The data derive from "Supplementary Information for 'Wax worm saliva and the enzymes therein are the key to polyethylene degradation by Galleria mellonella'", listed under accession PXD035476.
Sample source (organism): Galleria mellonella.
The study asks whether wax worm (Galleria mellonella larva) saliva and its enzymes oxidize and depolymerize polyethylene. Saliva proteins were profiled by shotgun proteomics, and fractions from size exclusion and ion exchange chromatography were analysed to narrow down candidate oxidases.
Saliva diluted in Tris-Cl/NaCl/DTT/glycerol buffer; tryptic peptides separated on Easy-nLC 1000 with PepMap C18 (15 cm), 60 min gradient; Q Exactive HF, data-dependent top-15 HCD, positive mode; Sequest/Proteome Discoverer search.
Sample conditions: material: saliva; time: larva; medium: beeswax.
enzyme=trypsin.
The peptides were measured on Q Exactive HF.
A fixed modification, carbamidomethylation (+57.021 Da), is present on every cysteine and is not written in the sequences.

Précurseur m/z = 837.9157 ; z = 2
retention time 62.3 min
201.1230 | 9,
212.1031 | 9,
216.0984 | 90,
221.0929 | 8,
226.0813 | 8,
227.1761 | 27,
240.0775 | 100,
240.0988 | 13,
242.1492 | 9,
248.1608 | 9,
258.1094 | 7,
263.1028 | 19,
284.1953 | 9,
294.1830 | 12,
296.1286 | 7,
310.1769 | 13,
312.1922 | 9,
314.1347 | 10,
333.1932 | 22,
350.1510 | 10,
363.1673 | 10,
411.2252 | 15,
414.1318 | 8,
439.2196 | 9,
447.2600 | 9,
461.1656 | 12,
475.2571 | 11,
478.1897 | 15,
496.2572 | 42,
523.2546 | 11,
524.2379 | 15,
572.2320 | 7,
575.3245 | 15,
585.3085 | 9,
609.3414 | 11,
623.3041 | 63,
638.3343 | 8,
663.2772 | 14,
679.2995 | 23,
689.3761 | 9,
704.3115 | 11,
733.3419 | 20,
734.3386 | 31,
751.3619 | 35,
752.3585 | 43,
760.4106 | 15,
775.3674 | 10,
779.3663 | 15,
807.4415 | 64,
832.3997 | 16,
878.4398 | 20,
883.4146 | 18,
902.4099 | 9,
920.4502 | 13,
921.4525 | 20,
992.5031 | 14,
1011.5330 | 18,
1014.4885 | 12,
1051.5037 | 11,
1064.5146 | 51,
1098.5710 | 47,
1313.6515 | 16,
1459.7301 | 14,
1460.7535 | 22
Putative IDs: {"SQFDVSGFPTIYWK": "99%"}
Modifications: none
Monoisotopic mass: 1673.8090 Da
Mass error: +4.7 ppm
Matched intensity: 30%
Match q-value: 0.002
Organism: Galleria mellonella
Order not shown by the fragments: S1-Q2, G7-F8, P9-T10, W13-K14
Interpreted peaks:
216.0984: b2
807.4415: y6
1098.5710: y9
496.2572: y3
333.1932: y2
1011.5330: y8
478.1897: b4
1459.7301: y12
294.1830: internal PTI-H2O
461.1656: b4-NH3
475.2571: internal PTIY
609.3414: y4
363.1673: b3
312.1922: internal PTI